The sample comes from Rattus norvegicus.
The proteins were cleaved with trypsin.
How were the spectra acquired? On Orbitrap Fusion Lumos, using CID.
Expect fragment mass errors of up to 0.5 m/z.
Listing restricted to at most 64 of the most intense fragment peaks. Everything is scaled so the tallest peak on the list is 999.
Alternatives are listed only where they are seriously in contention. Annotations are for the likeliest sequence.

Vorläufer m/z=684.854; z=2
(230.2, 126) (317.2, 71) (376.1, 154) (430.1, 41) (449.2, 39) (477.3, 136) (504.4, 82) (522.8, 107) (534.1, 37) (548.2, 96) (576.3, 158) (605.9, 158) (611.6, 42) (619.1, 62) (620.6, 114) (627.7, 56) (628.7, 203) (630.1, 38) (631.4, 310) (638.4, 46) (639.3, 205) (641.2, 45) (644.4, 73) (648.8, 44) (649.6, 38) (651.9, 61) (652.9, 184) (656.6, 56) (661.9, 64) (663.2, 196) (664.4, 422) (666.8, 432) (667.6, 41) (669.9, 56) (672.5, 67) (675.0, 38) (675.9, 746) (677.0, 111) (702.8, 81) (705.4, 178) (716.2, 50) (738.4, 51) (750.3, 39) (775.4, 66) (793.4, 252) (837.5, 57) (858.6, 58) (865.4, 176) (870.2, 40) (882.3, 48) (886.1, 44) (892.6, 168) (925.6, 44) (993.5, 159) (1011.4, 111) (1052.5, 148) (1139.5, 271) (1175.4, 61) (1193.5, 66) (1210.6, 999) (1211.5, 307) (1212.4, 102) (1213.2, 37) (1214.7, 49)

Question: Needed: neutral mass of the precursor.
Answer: By the relation M = (m/z − 1.00728) × 2, M is 1367.693 Da.

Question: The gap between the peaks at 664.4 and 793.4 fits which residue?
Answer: The peaks are 129.0 apart, matching glutamate (E) with residue mass 129.0.

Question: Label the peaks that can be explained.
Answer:
376.1  y1
504.4  y2
664.4  y3
793.4  y4
892.6  y5
1052.5  y6
317.2  b1
477.3  b2
576.3  b3
705.4  b4
865.4  b5
993.5  b6
775.4  y4-H2O
449.2  a2
548.2  a3
837.5  a5
675.9  p-H2O²⁺

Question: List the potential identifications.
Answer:
1. (tmt)-SC(cam)VEC(cam)QK(tmt): confident

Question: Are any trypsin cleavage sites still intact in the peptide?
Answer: Zero missed sites.

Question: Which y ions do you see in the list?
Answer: y1, y2, y3, y4, y5 and y6.

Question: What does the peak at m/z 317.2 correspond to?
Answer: It is b1 at m/z 317.2: the first residue (S), charge 1+.

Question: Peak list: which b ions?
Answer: b1, b2, b3, b4, b5 and b6.